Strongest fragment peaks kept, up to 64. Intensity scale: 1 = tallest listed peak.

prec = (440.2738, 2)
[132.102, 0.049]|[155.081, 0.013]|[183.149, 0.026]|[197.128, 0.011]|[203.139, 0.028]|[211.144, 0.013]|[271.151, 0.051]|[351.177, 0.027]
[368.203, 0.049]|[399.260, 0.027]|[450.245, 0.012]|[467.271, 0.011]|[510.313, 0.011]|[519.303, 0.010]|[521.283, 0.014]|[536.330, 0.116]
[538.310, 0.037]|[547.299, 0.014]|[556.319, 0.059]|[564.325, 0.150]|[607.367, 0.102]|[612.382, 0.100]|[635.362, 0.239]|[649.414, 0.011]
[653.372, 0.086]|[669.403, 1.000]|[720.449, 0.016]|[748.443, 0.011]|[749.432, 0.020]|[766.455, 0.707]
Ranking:
* LPGGRPVAL (90%)
* PGGRPVALL (5%)
Chemical formula: C40H70N12O10 | Error: -0.8 ppm | Matched intensity: 75% | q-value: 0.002 | Protein match: Nuclear receptor subfamily 0 group B member 1 (NR0B1, P51843) | Taxon: Homo sapiens | Order not fixed by the main ion series: G4-R5, P6-V7
Peak annotations for the leading candidate:
  132.102 y1
  155.081 int(PG)
  183.149 a2
  197.128 int(PV)
  203.139 y2
  211.144 b2
  271.151 int(GGR)
  368.203 int(PGGR)
  399.260 y4
  564.325 int(PGGRPV)
  612.382 y6
  669.403 y7
  720.449 a8
  748.443 b8
  749.432 y8-NH3
  766.455 y8

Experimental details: Source organism: Homo sapiens. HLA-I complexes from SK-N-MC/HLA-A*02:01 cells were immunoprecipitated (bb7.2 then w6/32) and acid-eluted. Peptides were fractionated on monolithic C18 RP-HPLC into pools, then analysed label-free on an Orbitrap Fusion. Conditions of this sample: run type: fraction series; strain: SK-N-MC expressing HLA-A*02:01; material: cells; health: Ewing sarcoma; treatment: untreated; extract: HLA class I peptides (bb7.2 immunoprecipitation); fraction: 7. Data were acquired on peptides that had not been treated with a protease. Instrument of acquisition: Orbitrap Fusion.